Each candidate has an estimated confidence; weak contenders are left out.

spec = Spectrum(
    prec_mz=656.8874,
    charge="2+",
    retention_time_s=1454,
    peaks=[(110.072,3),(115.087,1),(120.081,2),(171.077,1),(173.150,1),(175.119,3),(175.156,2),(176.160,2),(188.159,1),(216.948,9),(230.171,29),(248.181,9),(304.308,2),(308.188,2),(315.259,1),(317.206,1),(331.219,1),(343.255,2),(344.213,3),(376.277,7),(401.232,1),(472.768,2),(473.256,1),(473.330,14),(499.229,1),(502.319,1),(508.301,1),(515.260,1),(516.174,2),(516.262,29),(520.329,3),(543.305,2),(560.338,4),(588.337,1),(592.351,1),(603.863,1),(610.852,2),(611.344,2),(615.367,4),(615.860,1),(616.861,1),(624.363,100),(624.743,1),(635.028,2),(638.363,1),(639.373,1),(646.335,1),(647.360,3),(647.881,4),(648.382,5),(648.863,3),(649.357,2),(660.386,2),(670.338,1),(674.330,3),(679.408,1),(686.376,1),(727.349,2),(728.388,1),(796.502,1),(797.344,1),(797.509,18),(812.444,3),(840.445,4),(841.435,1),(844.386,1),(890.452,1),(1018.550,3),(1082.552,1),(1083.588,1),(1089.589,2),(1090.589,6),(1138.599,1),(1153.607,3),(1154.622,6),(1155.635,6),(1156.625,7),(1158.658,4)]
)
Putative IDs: {"[TMT6plex]-NGDPGGLPK[TMT6plex]": "99%"}
Modifications: a TMT 6/10/11-plex tag on the N-terminus and a TMT 6/10/11-plex tag on K9; Monoisotopic mass: 1311.7552 Da; Precursor error: +3.8 ppm; Explained intensity: 32%; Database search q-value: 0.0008; Protein's organism: Rattus norvegicus; Measured neutral mass: 1311.760 Da
Peaks accounted for: 230.171 is intact tag | 344.213 is b1 | 376.277 is y1 | 401.232 is b2 | 473.330 is y2 | 516.262 is b3 | 647.881 is precursor-H2O^2 | 648.382 is precursor-H2O^2 isotope | 670.338 is b5 | 797.509 is y6 | 812.444 is a7 | 840.445 is b7

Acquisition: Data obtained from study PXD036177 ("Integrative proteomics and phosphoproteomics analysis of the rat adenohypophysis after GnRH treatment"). The analysed material came from Rattus norvegicus. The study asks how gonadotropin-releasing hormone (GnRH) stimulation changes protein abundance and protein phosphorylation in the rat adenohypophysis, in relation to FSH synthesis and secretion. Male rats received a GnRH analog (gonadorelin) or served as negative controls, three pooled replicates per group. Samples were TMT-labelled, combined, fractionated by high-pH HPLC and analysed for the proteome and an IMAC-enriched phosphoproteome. Sample details: material: adenohypophysis; multiplexed conditions: negative control and GnRH (gonadorelin) treated. Protein digestion was performed with trypsin. Precursors were fragmented using HCD; instrument: Q Exactive HF.